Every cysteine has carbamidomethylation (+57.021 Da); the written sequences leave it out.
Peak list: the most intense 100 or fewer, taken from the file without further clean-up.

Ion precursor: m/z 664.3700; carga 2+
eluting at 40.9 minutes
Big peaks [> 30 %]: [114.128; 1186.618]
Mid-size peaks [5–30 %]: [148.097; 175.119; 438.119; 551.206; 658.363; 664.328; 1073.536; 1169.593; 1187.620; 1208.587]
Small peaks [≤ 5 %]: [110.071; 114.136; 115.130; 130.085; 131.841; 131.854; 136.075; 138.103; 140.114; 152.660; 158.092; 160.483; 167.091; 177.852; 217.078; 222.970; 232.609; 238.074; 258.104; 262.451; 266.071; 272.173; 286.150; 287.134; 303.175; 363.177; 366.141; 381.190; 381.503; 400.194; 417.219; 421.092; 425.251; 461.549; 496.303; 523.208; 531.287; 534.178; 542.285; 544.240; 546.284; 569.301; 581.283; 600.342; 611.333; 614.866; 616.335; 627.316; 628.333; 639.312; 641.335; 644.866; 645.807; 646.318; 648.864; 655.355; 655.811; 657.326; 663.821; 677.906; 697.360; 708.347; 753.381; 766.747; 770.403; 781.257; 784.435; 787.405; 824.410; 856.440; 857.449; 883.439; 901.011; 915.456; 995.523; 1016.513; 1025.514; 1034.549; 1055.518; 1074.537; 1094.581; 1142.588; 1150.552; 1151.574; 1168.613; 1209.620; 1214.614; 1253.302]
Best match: (me2)-IIGTQEQLNQR, 0.90
Modifications: dimethylation on the N-terminus; Molecular formula: C56H98N18O19; Matched intensity: 66%; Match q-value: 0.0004; Observed mass: 1326.725 Da; Order not fixed by the main ion series: T4-Q5, Q7-L8
Peak assignments: 114.13 [a1], 115.13 [a1 M+1], 158.09 [y1-NH3], 175.12 [y1], 286.15 [y2-NH3], 287.13 [internal-GTQ], 303.18 [y2], 400.19 [y3-NH3], 417.22 [y3], 641.34 [y5-NH3], 658.36 [y5], 787.41 [y6], 1016.51 [y8], 1055.52 [y9-H2O], 1073.54 [y9], 1074.54 [y9 M+1], 1168.61 [y10-H2O], 1169.59 [y10-NH3], 1186.62 [y10], 1187.62 [y10 M+1]

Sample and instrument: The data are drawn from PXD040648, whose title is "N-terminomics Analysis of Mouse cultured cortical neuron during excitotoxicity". This sample is of Mus musculus origin. Experimental condition: strain: C57BL/6; material: primary cortical neurons (embryonic, 7 days in vitro); medium: neurobasal medium with B27; extract: N-terminal peptide enrichment (TAILS); fraction: fraction 1. Digest: trypsin. How were the spectra acquired? On LTQ Orbitrap, using HCD.